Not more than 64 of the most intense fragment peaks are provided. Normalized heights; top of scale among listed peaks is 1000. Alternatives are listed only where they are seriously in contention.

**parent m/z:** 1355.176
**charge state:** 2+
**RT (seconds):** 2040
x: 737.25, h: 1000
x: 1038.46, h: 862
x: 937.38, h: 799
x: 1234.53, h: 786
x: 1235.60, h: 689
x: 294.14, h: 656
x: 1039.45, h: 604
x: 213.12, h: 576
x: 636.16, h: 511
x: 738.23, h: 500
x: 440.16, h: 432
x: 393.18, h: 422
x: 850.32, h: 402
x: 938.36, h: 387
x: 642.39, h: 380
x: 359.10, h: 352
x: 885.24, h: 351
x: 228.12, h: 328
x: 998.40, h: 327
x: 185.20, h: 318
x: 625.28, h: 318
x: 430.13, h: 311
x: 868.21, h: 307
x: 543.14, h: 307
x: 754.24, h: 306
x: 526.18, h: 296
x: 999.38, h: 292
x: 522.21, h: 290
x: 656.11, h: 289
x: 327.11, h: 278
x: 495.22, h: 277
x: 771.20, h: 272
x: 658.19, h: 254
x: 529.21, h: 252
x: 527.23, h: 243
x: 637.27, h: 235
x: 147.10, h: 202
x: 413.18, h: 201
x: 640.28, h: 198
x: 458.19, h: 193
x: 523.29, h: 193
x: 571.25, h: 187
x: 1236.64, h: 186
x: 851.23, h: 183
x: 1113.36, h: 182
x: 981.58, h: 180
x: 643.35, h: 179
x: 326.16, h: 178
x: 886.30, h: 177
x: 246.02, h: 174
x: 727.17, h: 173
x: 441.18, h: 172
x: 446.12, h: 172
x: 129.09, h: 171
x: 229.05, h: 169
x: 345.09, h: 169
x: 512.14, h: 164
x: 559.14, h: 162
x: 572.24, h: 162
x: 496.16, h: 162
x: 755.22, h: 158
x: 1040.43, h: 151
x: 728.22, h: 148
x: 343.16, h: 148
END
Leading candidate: LVLNMAENLDQSM[Oxidation]PVTSITNEVFK, probability 99%
Modifications: oxidation on M13
Chemical formula: C117H193N29O40S2
Calculated mass: 2708.3401 Da
Share of listed intensity explained: 65%
Bond coverage: 19 of 23
Species: Drosophila melanogaster
Order not shown by the fragments: L1-V2, Q11-M13, P14-V15
Fragment matches: 147.10 [y1], 294.14 [y2], 393.18 [y3], 522.21 [y4], 636.16 [y5], 737.25 [y6], 850.32 [y7], 937.38 [y8], 1038.46 [y9], 1234.53 [y11], 213.12 [b2], 326.16 [b3], 440.16 [b4], 571.25 [b5], 642.39 [b6], 771.20 [b7], 885.24 [b8], 998.40 [b9], 1113.36 [b10], 625.28 [b6-NH3], 754.24 [b7-NH3], 868.21 [b8-NH3], 441.18 [b4 M+1], 637.27 [y5 M+1], 643.35 [b6 M+1], 738.23 [y6 M+1], 755.22 [b7-NH3 M+1], 851.23 [y7 M+1], 886.30 [b8 M+1], 938.36 [y8 M+1], 1039.45 [y9 M+1], 1235.60 [y11 M+1]

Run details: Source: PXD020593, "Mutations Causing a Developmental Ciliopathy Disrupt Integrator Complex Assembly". Species in the dataset: Drosophila melanogaster and Homo sapiens. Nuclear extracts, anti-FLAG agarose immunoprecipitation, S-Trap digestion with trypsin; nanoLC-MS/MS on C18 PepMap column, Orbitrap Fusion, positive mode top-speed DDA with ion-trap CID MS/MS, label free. The sample: strain: S2. enzyme=trypsin. Mass spectrometer: Orbitrap Fusion. Fragment tolerance: 0.5 m/z.